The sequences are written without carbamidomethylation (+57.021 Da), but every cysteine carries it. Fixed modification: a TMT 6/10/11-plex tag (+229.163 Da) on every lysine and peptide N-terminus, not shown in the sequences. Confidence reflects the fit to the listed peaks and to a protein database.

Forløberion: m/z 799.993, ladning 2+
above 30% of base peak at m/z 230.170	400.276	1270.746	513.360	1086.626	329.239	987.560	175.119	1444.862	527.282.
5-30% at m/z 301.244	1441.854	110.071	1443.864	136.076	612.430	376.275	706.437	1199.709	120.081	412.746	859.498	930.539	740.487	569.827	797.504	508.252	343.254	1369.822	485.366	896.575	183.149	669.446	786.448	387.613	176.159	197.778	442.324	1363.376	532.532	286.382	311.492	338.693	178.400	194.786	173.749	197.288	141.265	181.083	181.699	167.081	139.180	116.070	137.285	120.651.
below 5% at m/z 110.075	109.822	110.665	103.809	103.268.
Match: VAIVGAGVSGLASIR
Confidence: 99%
PTMs: only the fixed ones | Elemental formula: C68[13C]4H128N19[15N]O20 | Backbone bonds with an ion: 9 of 14 | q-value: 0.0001 | Taxon: Felis catus | Neutral mass: 1597.971 Da | Order not fixed by the main ion series: S9-I14
Peaks accounted for: 175.119 [y1], 859.498 [y9], 930.539 [y10], 987.560 [y11], 1086.626 [y12], 1199.709 [y13], 1270.746 [y14], 329.239 [b1], 400.276 [b2], 513.360 [b3], 612.430 [b4], 669.446 [b5], 740.487 [b6], 797.504 [b7], 896.575 [b8], 301.244 [a1], 485.366 [a3], 230.170 [intact tag]

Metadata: Sample origin: Felis catus. Recorded for this sample: material: kidney medulla. The digest was prepared with trypsin. Data were collected on Orbitrap Fusion Lumos.